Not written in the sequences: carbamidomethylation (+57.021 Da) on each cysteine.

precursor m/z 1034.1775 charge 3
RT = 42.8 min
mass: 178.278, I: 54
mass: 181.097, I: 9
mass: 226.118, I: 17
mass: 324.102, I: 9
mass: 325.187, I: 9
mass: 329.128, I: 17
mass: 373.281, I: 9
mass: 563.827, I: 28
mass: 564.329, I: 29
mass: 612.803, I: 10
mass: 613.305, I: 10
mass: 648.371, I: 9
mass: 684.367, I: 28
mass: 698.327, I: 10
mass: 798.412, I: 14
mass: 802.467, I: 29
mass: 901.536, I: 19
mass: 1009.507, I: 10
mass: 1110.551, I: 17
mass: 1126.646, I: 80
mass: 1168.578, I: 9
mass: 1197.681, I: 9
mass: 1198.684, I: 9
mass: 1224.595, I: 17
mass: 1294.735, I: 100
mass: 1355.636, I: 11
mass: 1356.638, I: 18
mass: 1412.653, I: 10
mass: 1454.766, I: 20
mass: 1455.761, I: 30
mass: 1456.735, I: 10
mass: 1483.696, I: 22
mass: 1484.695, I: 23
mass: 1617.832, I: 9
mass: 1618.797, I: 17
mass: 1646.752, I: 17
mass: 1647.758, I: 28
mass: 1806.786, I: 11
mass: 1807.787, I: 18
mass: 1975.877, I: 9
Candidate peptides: {"RLLEGDGGPNTGGMGAYCPAPQVSNDLLLK": "99%"}
Chemical formula: C132H214N38O44S2; Monoisotopic mass: 3099.5118 Da; Error: -0.3 ppm; Share of listed intensity explained: 82%; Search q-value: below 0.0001; Protein: Trifunctional purine biosynthetic protein adenosine-3 (GART, P22102); Protein positions: 220-249; Species: Homo sapiens; Precursor neutral mass: 3099.511 Da
Labelled peaks:
373.281: y3
802.467: y7
901.536: y8
1126.646: y10
563.827: y10^2
1197.681: y11
1294.735: y12
1454.766: y13
1617.832: y14
684.367: b6
798.412: b8
1009.507: b10
1110.551: b11
1224.595: b13
612.803: b13^2
1355.636: b14
1412.653: b15
1483.696: b16
1646.752: b17
1806.786: b18
226.118: internal-PQ
324.102: internal-YC
325.187: internal-PQV
329.128: internal-CPA
564.329: y10^2+i
613.305: b13^2+i
1198.684: y11+i
1455.761: y13+i
1484.695: b16+i
1647.758: b17+i
1807.787: b18+i

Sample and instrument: The study's record names Homo sapiens and Mus musculus. Conditions of this sample: genotype: JMJD5 wild type. For digestion, trypsin was used. Instrument = Orbitrap Fusion Lumos; fragmentation = HCD.